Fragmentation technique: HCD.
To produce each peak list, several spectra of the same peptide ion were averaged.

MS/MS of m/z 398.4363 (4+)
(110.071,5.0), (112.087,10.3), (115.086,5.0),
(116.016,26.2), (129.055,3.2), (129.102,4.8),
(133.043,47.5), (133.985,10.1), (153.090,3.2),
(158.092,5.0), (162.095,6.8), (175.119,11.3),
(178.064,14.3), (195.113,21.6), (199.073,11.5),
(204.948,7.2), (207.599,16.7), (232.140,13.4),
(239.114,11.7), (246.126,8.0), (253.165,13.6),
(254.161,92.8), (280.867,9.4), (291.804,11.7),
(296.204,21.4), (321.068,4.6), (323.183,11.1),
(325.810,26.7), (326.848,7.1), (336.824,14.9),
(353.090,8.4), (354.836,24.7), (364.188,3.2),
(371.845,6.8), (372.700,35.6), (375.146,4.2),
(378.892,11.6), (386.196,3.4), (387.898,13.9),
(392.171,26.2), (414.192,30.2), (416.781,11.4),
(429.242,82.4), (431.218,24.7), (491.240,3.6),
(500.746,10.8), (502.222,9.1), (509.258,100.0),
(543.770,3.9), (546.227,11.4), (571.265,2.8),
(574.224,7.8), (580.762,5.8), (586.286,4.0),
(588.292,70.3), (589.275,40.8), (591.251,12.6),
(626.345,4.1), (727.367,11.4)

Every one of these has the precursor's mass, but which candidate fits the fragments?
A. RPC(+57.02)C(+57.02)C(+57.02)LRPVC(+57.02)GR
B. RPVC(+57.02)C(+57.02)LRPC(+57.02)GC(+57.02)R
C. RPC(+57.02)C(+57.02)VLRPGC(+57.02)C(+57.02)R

RPC(+57.02)C(+57.02)C(+57.02)LRPVC(+57.02)GR, candidate A. Ion types: b and y; matched: 15 for A, 3 for B and 7 for C.

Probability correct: 0.99
Fragment annotation: 112.087 (immonium R-NH3); 133.043 (immonium C(cam)); 158.092 (y1-NH3); 175.119 (y1); 207.599 (b3++); 232.140 (y2); 246.126 (y4++); 254.161 (b2); 321.068 (C(+57.02)C(+57.02) internal); 364.188 (y6-NH3++); 372.700 (y6++); 375.146 (y3-NH3); 386.196 (a3); 392.171 (y3); 414.192 (b3); 429.242 (y7++); 491.240 (y4); 500.746 (y8-NH3++); 502.222 (b7++); 509.258 (y8++); 546.227 (a4); 571.265 (y5-NH3); 574.224 (b4); 580.762 (y9-NH3++); 588.292 (y5); 589.275 (y9++); 727.367 (y6-NH3)